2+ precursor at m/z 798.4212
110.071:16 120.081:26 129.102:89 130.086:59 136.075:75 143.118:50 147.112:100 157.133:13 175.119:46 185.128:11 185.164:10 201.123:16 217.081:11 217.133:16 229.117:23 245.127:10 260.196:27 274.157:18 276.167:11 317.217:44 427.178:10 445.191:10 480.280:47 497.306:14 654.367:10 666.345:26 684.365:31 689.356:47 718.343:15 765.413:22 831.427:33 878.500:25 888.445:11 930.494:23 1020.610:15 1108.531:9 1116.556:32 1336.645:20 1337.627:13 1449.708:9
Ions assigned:
m/z 147.11: y1+
m/z 260.20: y2+
m/z 317.22: y3+
m/z 480.28: y4+
m/z 666.35: y6+
m/z 765.41: y7+
m/z 878.50: y8+
m/z 1020.61: y9+
m/z 684.37: y12++
m/z 229.12: b2+
m/z 445.19: b4+
m/z 718.34: b6+
m/z 831.43: b7+
m/z 930.49: b8+
m/z 1116.56: b10+
m/z 1336.65: b12+
m/z 129.10: y1-H2O+
m/z 130.09: y1-NH3+
m/z 427.18: b4-H2O+
m/z 201.12: a2+
m/z 217.08: internal SE
m/z 274.16: internal MK[+14.0157]
m/z 136.08: imm Y
Rank 1: LDSEMK[+14.0157]IVGEYGLK
Probability correct: 0.90
PTMs: methylation on K6
Formula: C71H118N16O23S
Mass error: +0.1 ppm
Share of listed intensity explained: 71%
Bonds covered: 10 of 13
Measured neutral mass: 1594.828 Da

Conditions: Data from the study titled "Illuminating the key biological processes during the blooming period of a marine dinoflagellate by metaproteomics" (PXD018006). Sample: Prorocentrum donghaiense. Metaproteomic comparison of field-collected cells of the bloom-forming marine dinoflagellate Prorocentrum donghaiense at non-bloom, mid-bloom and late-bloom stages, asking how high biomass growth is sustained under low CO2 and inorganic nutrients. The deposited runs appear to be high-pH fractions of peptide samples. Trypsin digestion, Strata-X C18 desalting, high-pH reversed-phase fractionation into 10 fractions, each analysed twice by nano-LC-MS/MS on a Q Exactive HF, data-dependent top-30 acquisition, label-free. Recorded for this sample: material: cells (field phytoplankton); setting: coastal sea, dinoflagellate bloom area; extract: tryptic peptides, high-pH reversed-phase fraction. Proteins were subjected to digestion with trypsin. Acquisition details: instrument Q Exactive HF, fragmentation HCD.